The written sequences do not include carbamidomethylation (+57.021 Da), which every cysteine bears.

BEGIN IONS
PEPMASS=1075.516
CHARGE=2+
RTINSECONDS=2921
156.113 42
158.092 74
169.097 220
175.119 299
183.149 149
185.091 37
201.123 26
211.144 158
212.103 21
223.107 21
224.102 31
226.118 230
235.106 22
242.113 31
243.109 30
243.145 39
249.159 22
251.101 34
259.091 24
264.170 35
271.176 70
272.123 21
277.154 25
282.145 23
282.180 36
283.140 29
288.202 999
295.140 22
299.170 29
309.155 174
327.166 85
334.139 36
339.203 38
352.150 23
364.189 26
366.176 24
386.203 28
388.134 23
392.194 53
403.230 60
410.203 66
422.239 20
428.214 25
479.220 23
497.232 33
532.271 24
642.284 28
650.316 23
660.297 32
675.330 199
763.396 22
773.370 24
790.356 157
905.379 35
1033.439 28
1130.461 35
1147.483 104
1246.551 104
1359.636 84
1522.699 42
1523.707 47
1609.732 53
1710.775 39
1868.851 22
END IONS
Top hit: IPAGTTSYLVNQDDE[Methyl]EDLR [45%]; alternatively LPAGTTSYLVNQDDE[Methyl]EDLR [45%]
What each peak is for the leading candidate: y1-17 (158.092), PA internal (169.097), y1 (175.119), a2 (183.149), b2 (211.144), SY-28 internal (223.107), PAG internal (226.118), NQ internal (243.109), YL-28 internal (249.159), SY internal (251.101), DE[Methyl] internal (259.091), b3-18 (264.170), y2-17 (271.176), YL internal (277.154), b3 (282.180), y2 (288.202), PAGT internal (327.166), TSY-18 internal (334.139), b4 (339.203), TSY internal (352.150), SYL internal (364.189), y3-17 (386.203), DE[Methyl]E internal (388.134), y3 (403.230), b5-18 (422.239), PAGTT internal (428.214), y4 (532.271), y5 (675.330), y6 (790.356), y7 (905.379), y8 (1033.439), y9-17 (1130.461), y9 (1147.483), y10 (1246.551), y11 (1359.636), y12 (1522.699), y12 isotope (1523.707), y13 (1609.732), y14 (1710.775), y16 (1868.851)

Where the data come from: The digestion used trypsin. Ions fragmented via HCD.